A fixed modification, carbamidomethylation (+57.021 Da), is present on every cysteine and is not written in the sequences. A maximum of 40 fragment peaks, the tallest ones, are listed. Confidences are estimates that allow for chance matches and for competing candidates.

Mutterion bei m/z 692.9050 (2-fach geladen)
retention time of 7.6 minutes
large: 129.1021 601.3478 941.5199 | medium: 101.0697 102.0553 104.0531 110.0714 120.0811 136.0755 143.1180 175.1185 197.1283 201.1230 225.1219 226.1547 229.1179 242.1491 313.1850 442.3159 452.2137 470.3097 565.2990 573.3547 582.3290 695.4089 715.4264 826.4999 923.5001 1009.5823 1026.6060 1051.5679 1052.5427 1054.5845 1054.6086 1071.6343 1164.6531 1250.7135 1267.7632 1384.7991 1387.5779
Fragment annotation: 470.3097 -> b4, 601.3478 -> b5 +M, 826.4999 -> b7 +PK, 941.5199 -> b8 +D, 1054.6086 -> b9 +I, 313.1850 -> y3-18, 923.5001 -> b8-18, 1164.6531 -> b10-18, 442.3159 -> a4, 573.3547 -> a5, 1384.7991 -> parent, 201.1230 -> internal VT, 226.1547 -> internal PK, 229.1179 -> internal DI, 242.1491 -> internal IQ, 582.3290 -> internal PKDIQ, 695.4089 -> internal PKDIQL, 101.0697 -> imm Q, 104.0531 -> imm M
Best hit: RVTIMPKDIQLA (confidence 0.90)
PTMs: none; Elemental formula: C61H109N17O17S; Precursor error: +3.3 ppm; Bonds covered: 5 of 11; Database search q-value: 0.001; Neutral mass: 1383.795 Da

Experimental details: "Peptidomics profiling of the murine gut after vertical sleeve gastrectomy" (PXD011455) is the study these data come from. The sample is from Mus musculus. The study asks whether raised plasma GLP-1 and PYY after bariatric surgery come from changes in gut hormone production. Peptides were profiled in stomach, intestinal regions and pancreas of mice after vertical sleeve gastrectomy or sham surgery. Experimental condition: extract: 80% acetonitrile supernatant, HLB solid phase extraction, reduced and alkylated peptides. The workflow contained no protease digestion step. The data come from Q Exactive.